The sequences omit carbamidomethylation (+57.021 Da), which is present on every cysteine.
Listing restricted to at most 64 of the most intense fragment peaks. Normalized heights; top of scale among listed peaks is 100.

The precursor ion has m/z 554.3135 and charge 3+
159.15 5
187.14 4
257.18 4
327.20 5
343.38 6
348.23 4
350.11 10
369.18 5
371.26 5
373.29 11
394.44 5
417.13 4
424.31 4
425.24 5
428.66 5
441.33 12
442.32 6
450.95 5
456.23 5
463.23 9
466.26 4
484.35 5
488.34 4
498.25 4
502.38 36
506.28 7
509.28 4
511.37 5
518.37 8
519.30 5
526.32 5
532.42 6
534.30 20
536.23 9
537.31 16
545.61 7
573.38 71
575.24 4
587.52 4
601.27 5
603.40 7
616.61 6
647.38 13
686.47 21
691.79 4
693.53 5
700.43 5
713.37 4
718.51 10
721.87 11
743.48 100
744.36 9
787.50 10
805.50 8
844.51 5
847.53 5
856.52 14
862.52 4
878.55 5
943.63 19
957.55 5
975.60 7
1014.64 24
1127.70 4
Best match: ADYLAIASLGLAEVVR, probability 0.99
PTMs: none
Molecular formula: C75H125N19O23
Bond coverage: 12 of 15
Order taken from the database: A1-D2, V14-R16
Annotation:
m/z 743.48: y7
m/z 573.38: y5
m/z 502.38: y4
m/z 1014.64: y10
m/z 686.47: y6
m/z 534.30: b5
m/z 943.63: y9
m/z 856.52: y8
m/z 647.38: b6
m/z 373.29: y3
m/z 718.51: b7
m/z 350.11: b3
m/z 744.36: y7 iso1
m/z 463.23: b4
m/z 805.50: b8
m/z 975.60: b10
m/z 506.28: a5
m/z 957.55: b10-H2O
m/z 484.35: y4-H2O
m/z 700.43: b7-H2O
m/z 159.15: a2
m/z 488.34: b10++
m/z 1127.70: y11
m/z 187.14: b2
m/z 257.18: y2-NH3

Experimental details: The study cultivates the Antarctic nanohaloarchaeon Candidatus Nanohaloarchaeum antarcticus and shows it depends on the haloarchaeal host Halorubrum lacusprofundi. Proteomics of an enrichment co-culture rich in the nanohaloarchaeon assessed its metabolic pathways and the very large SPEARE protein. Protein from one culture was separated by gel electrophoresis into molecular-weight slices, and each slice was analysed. Digest: trypsin. Acquisition was done on Orbitrap Fusion Lumos. Fragment masses are of low resolution, good to about 0.5 m/z.